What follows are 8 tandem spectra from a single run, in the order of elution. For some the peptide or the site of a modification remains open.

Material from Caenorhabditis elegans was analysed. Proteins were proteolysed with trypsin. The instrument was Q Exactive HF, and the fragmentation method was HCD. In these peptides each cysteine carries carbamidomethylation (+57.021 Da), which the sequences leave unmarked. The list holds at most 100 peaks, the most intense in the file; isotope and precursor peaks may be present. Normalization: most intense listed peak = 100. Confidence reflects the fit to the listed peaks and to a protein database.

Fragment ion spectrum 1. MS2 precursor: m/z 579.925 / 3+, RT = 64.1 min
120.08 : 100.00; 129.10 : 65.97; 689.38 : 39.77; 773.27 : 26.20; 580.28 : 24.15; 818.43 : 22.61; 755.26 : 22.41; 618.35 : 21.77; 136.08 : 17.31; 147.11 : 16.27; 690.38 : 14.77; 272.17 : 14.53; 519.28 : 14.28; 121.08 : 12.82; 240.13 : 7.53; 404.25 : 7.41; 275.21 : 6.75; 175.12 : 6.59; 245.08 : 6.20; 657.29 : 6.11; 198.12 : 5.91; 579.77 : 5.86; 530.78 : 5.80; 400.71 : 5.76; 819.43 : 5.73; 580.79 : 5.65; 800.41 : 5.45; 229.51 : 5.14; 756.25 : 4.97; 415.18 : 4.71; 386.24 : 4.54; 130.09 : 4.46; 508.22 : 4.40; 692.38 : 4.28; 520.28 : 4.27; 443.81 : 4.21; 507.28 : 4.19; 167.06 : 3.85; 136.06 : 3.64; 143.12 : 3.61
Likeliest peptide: KS(+79.97)STSDSFEAVDEKK
Confidence in the match: 0.40
Other contenders: KSS(+79.97)TSDSFEAVDEKK, probability 0.20; KSSTS(+79.97)DSFEAVDEKK, probability 0.20; KSST(+79.97)SDSFEAVDEKK, probability 0.10
Too few site-determining ions to place the modification firmly.
Taxon: Caenorhabditis elegans
Peak assignments, taking the likeliest candidate: imm F at 120.08, y1-18 at 129.10, y6 at 689.38, b7 at 773.27, y7 at 818.43, b7-18 at 755.26, y5 at 618.35, y1 at 147.11, y6 M+1 at 690.38, y4 at 519.28, imm F M+1 at 121.08, y3 at 404.25, y2 at 275.21, int DE at 245.08, b2-98 at 198.12, y7-18^2 at 400.71, y7 M+1 at 819.43, y7-18 at 800.41, int EAVD at 415.18, y3-18 at 386.24, y1-17 at 130.09, y4 M+1 at 520.28

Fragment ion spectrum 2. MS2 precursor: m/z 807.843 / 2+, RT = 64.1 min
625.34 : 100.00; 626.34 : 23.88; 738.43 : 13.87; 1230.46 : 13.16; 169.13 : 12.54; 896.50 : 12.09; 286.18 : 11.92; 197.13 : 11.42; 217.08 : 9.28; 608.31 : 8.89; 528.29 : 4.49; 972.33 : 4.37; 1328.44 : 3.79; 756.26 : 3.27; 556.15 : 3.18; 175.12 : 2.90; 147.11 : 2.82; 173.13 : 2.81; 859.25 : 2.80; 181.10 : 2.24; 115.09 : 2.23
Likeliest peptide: TDSGDY(+79.97)GTLPPQQR
Confidence in the match: 0.55
Other contenders: TDS(+79.97)GDYGTLPPQQR, probability 0.35
Too few site-determining ions to place the modification firmly.
Taxon: Caenorhabditis elegans
Peak assignments, taking the likeliest candidate: y5 at 625.34, y5 M+1 at 626.34, y6 at 738.43, y8 at 896.50, b2 at 217.08, y5-17 at 608.31, y4 at 528.29, b9-18 at 972.33, y1 at 175.12, b8-18 at 859.25

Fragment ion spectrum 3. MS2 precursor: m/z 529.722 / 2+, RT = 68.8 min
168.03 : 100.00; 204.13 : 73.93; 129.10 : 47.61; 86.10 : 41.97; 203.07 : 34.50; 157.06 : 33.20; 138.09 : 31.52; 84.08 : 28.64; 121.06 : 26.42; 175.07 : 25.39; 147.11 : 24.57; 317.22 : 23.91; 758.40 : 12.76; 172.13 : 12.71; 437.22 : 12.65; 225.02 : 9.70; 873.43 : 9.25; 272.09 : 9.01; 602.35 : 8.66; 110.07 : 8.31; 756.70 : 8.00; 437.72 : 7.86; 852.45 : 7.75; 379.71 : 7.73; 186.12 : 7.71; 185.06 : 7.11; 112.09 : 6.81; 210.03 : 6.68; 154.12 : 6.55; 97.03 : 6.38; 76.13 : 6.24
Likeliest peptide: SDS(+79.97)SGDLIGK
Confidence in the match: 0.70
Other contenders: SDSS(+79.97)GDLIGK, probability 0.30
Too few site-determining ions to place the modification firmly.
Taxon: Caenorhabditis elegans
Peak assignments, taking the likeliest candidate: y2 at 204.13, y1-18 at 129.10, imm L/I at 86.10, b2 at 203.07, imm K-17 at 84.08, a2 at 175.07, y1 at 147.11, y3 at 317.22, y8-98 at 758.40, y9-98^2 at 437.22, y9-98 at 873.43, b3-98 at 272.09, y6 at 602.35, y9-98^2 M+1 at 437.72, y8-98^2 at 379.71, y2-18 at 186.12, b2-18 at 185.06

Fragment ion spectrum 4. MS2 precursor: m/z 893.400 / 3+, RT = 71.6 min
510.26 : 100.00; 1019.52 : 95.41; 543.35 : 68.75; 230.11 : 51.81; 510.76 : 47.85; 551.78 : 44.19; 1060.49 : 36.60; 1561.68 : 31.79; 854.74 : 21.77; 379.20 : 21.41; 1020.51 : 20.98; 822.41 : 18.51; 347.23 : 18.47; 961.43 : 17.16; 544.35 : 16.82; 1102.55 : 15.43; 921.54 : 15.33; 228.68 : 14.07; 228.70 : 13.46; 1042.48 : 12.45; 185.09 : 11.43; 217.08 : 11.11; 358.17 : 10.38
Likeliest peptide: TQQSDKDASVSETTT(+79.97)PPTT(+79.97)PVTVK
Confidence in the match: 0.55
Other contenders: TQQSDKDASVSETTT(+79.97)PPT(+79.97)TPVTVK, probability 0.15; TQQSDKDASVSET(+79.97)TTPPTT(+79.97)PVTVK, probability 0.10; other, probability 0.20
Too few site-determining ions to place the modification firmly.
Peak assignments, taking the likeliest candidate: y9^2 at 510.26, y9 at 1019.52, y5 at 543.35, b2 at 230.11, y9^2 M+1 at 510.76, y10-98^2 at 551.78, b10 at 1060.49, y3 at 347.23, b9 at 961.43, y10-98 at 1102.55, y9-98 at 921.54, b10-18 at 1042.48, int SE at 217.08, b3 at 358.17

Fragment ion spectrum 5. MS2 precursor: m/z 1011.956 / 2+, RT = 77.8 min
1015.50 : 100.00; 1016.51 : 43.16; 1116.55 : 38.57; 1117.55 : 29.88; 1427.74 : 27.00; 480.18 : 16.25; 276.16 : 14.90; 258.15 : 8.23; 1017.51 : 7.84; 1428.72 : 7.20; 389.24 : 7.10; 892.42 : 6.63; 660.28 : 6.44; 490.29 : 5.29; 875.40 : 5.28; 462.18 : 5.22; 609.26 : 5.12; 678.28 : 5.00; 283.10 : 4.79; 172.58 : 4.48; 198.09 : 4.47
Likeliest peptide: EGGGQS(+79.97)PTLTPENANTIEK
Confidence in the match: 0.90
PTMs: phosphorylation on S6
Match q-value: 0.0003
Taxon: Caenorhabditis elegans
Peak assignments: y9 at 1015.50, y9 M+1 at 1016.51, y10 at 1116.55, y10 M+1 at 1117.55, y13 at 1427.74, y2 at 276.16, y2-18 at 258.15, y9 M+2 at 1017.51, y3 at 389.24, y4 at 490.29, b4-18 at 283.10

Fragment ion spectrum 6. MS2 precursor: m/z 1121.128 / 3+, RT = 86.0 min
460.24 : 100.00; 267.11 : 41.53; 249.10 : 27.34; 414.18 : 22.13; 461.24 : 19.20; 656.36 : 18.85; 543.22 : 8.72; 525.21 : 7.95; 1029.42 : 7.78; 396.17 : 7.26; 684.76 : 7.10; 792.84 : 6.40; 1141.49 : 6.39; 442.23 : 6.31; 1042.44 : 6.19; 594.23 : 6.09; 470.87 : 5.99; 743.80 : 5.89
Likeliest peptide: EHFEPEDDHSYVVESQEYSSSGS(+79.97)PVPSEK
Confidence in the match: 0.50
Other contenders: EHFEPEDDHSYVVESQEYSSS(+79.97)GSPVPSEK, probability 0.10; EHFEPEDDHSYVVESQEYSS(+79.97)SGSPVPSEK, probability 0.10; EHFEPEDDHSYVVESQEYS(+79.97)SSGSPVPSEK, probability 0.10; other, probability 0.20
Too few site-determining ions to place the modification firmly.
Taxon: Caenorhabditis elegans
Peak assignments, taking the likeliest candidate: y4 at 460.24, b2 at 267.11, b2-18 at 249.10, b3 at 414.18, y4 M+1 at 461.24, y6 at 656.36, b4 at 543.22, b4-18 at 525.21, b17^2 at 1029.42, b3-18 at 396.17, b11-18^2 at 684.76, b13^2 at 792.84, y11 at 1141.49, y4-18 at 442.23

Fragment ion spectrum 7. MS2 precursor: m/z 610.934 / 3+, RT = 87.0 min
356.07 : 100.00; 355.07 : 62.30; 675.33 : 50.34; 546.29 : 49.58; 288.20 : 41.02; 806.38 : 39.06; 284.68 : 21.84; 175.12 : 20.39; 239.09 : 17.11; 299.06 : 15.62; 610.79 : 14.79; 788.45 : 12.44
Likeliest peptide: RKES(+79.97)LDSEMEEEIR
Confidence in the match: 0.50
Other contenders: RKESLDS(+79.97)EMEEEIR, probability 0.40
Too few site-determining ions to place the modification firmly.
Taxon: Caenorhabditis elegans
Peak assignments, taking the likeliest candidate: y5 at 675.33, y4 at 546.29, y2 at 288.20, y6 at 806.38, y1 at 175.12

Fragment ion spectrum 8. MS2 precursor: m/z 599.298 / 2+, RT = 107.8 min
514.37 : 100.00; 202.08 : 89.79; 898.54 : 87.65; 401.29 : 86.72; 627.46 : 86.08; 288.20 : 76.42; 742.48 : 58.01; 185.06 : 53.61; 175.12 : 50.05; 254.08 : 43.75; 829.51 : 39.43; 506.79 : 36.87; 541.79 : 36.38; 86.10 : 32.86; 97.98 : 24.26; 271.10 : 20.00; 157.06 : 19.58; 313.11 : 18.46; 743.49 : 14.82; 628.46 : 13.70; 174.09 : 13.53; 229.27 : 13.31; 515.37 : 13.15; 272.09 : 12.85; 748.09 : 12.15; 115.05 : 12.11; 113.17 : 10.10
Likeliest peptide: SNS(+79.97)SDLLILR
Confidence in the match: 0.98
PTMs: phosphorylation on S3
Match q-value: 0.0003
Taxon: Caenorhabditis elegans
Peak assignments: y4 at 514.37, b2 at 202.08, y8-98 at 898.54, y3 at 401.29, y5 at 627.46, y2 at 288.20, y6 at 742.48, b2-17 at 185.06, y1 at 175.12, y7 at 829.51, y9-98^2 at 506.79, imm L/I at 86.10, b3-98 at 271.10, y5 M+1 at 628.46, a2 at 174.09, y4 M+1 at 515.37